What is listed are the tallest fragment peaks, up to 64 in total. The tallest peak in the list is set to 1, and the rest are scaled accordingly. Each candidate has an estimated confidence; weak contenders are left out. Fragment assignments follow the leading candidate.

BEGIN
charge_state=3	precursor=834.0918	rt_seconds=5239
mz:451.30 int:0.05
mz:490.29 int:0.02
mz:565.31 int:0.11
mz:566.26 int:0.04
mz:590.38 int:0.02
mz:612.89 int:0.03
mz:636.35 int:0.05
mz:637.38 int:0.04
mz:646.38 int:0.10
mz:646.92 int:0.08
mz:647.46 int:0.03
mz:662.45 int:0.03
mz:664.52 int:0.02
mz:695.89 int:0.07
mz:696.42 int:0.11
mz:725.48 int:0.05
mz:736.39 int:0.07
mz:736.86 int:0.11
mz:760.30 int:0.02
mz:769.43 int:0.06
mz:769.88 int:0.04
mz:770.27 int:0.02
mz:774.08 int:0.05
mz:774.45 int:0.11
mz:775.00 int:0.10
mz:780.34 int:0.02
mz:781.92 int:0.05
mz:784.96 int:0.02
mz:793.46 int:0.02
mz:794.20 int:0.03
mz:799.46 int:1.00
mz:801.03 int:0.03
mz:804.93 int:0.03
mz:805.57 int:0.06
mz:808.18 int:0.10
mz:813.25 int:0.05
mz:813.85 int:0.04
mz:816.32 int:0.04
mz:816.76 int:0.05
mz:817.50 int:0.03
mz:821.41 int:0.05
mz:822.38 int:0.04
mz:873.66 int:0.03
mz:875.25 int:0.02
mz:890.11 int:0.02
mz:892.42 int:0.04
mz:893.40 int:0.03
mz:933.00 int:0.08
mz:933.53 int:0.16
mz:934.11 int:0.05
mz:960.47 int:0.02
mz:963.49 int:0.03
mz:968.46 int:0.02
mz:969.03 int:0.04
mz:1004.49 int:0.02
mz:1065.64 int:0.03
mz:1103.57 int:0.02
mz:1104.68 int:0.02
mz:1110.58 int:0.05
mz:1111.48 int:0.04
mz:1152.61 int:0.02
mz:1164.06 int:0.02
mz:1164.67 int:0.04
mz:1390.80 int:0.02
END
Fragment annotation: 565.31 -> y5, 636.35 -> y6 +A, 821.41 -> y8 +NA, 892.42 -> y9 +A, 963.49 -> y10 +A, 1110.58 -> y11 +F, 1390.80 -> b11, 933.00 -> b16^2+, 799.46 -> b6-NH3, 646.38 -> b10^2+ or a4, 566.26 -> y5 isotope, 893.40 -> y9 isotope, 1111.48 -> y11 isotope
Proposed sequence: [+304.2071]-QSGPAAYAQLVFAANAAGM[+15.9949]DAR
Estimated probability: 90%
Modifications: a TMTpro tag on the N-terminus and oxidation on M19
Formula: C102[13C]7H171N29[15N]2O34S
Share of listed intensity explained: 42%
Bond coverage: 6 of 21
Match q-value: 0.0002
From protein: Putative secreted protein (KY5_2393, A0A291Q6R1)
Location: 354-375
Neutral mass: 2499.254 Da
Stretches of unproven order: Q1-V11, N15-A16, G18-R22

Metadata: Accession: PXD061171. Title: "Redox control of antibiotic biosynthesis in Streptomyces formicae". The analysed material came from Streptomyces formicae. Peptides were produced with trypsin as the protease. Instrument and fragmentation method: Orbitrap Eclipse, CID. Fragment m/z values are accurate only to about 0.5.